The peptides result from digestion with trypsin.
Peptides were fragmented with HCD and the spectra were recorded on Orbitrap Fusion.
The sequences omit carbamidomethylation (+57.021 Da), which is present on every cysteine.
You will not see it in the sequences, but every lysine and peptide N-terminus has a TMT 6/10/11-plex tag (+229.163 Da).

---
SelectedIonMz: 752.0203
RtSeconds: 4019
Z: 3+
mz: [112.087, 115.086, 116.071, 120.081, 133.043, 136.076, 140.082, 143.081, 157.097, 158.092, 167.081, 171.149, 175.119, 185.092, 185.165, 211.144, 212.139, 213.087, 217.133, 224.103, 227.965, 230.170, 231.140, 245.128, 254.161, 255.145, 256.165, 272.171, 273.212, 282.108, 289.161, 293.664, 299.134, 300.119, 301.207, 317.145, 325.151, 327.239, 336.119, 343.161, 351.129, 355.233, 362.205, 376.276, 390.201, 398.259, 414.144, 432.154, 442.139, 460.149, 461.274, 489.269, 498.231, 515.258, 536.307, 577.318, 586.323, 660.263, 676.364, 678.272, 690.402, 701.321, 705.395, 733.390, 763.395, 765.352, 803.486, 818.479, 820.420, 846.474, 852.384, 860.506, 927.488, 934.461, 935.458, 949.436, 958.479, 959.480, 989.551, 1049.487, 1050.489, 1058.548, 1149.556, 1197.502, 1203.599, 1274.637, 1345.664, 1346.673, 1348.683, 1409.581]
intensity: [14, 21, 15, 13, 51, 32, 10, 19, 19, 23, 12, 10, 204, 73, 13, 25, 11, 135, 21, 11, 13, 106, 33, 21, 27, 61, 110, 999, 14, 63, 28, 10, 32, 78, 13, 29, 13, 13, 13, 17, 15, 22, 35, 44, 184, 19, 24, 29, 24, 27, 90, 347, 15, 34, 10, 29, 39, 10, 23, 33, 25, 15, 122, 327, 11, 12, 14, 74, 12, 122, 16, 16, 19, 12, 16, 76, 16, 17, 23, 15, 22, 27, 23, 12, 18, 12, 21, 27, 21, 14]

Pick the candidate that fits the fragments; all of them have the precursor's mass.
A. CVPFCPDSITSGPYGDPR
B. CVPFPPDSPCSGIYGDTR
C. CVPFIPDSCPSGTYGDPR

The peptide is CVPFIPDSCPSGTYGDPR (C).

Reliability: 99%
Annotation:
175.119	y1
272.171	y2
765.352	y7
852.384	y8
949.436	y9
390.201	b1
489.269	b2
586.323	b3
733.390	b4
846.474	b5
1058.548	b7
158.092	y1-NH3
254.161	y2-H2O
255.145	y2-NH3
362.205	a1
461.274	a2
705.395	a4
818.479	a5
157.097	internal PS-CO
167.081	internal PS-H2O
185.092	internal PS
211.144	internal IP
213.087	internal PD
217.133	internal PF-CO
245.128	internal PF
282.108	internal PDS-H2O
300.119	internal PDS
336.119	internal YGD
343.161	internal PSGT
432.154	internal SCPS
460.149	internal PDSC
112.087	Imm-R-NH3
120.081	Imm-F
133.043	Imm-C(cam)
136.076	Imm-Y
230.170	intact tag